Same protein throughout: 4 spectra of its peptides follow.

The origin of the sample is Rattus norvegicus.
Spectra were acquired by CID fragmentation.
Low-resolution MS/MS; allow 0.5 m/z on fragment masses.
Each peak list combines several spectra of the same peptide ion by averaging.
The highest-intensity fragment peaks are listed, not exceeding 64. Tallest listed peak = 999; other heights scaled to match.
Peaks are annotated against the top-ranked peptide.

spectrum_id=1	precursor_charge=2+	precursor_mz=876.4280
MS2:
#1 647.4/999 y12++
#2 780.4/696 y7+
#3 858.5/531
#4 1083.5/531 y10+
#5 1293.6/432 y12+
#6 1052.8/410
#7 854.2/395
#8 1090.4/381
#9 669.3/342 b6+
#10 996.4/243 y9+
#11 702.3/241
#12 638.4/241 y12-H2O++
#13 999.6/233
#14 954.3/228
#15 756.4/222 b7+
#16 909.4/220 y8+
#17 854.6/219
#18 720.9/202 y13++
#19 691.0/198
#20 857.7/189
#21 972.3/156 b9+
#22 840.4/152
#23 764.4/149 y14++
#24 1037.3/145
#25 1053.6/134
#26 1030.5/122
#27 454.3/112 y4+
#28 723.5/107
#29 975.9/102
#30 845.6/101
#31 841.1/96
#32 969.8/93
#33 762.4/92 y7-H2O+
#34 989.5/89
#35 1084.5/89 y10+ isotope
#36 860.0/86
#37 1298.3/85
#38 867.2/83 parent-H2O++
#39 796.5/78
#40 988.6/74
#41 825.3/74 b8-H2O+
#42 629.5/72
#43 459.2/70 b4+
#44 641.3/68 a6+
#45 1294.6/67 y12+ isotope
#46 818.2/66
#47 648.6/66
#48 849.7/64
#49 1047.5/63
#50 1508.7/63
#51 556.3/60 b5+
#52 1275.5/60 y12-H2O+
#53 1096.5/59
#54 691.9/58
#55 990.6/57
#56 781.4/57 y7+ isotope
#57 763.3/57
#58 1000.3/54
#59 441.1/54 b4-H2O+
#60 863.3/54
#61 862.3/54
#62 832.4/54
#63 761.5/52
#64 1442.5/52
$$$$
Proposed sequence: Q(-17.03)LSFPLSSEPTQGSYK
Probability: 0.99

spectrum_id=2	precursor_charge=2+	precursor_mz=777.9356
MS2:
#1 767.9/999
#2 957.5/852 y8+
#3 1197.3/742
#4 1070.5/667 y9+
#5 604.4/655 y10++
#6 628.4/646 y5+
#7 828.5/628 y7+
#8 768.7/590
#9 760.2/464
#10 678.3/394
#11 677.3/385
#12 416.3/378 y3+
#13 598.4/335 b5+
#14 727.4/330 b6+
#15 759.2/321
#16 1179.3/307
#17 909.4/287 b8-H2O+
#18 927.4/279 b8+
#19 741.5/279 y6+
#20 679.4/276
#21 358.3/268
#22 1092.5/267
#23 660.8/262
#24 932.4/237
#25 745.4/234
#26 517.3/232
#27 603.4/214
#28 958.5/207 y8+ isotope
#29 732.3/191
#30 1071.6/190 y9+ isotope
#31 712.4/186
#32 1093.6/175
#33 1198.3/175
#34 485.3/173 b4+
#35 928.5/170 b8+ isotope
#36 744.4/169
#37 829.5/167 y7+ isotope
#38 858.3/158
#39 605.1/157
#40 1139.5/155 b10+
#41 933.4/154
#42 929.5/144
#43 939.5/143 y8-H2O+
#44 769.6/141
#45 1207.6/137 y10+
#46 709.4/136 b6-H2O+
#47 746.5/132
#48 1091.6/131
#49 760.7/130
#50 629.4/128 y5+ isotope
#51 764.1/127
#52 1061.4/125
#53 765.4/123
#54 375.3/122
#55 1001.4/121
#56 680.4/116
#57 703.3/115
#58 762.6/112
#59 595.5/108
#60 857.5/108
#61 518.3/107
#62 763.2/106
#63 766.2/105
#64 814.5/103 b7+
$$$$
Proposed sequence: SFLHLESLPDKLR
Probability: 0.99

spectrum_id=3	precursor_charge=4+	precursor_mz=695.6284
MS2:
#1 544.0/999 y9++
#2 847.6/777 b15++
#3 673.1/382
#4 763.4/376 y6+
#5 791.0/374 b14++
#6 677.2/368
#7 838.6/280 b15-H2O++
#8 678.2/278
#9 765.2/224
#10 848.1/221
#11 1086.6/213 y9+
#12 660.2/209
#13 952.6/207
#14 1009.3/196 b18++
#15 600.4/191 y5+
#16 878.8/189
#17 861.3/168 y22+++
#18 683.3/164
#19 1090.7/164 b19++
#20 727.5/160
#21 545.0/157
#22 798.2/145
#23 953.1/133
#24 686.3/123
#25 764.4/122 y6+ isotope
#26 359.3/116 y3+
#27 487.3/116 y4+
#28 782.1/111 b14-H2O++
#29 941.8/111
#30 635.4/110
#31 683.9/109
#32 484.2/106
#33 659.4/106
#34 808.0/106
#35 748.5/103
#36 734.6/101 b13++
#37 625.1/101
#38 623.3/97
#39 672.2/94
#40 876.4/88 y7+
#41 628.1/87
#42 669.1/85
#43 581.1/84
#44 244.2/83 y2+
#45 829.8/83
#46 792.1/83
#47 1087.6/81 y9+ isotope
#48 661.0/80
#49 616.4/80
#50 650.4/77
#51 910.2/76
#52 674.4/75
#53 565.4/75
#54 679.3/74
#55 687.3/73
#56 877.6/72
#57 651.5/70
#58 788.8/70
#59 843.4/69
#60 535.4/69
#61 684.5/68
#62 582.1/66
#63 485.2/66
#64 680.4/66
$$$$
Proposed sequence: VVSLDESFHPLNELIPLLYIQDPK
Probability: 0.99

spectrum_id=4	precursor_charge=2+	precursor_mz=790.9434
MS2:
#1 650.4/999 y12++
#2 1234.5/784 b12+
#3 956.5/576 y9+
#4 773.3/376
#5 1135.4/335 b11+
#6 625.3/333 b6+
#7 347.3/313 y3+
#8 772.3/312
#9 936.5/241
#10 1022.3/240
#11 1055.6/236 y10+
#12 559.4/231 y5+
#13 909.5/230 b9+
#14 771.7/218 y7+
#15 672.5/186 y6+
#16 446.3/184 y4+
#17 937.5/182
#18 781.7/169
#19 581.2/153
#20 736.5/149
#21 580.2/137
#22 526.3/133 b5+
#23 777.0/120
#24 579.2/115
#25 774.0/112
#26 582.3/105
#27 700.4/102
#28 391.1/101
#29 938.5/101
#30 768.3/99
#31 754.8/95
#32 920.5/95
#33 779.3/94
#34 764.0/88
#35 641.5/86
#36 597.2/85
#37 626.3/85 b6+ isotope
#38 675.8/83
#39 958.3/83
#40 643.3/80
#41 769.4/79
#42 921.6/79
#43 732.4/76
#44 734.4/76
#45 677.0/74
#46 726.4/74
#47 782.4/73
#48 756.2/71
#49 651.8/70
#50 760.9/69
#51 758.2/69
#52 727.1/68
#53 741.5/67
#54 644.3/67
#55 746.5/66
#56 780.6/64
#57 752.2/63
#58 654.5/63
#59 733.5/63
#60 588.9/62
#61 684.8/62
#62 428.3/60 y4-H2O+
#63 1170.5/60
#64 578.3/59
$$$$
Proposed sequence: Q(-17.03)GIPFVGQVLLVDGR
Probability: 0.99

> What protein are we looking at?
Alpha-2-macroglobulin (A2m, P06238).

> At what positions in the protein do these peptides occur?
VVSLDESFHPLNELIPLLYIQDPK (151-174), QLSFPLSSEPTQGSYK (192-207), QGIPFVGQVLLVDGR (364-378), SFLHLESLPDKLR (460-472).

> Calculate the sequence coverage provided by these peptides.
Of the 1472 residues in the protein, the peptides cover 68, or 5%.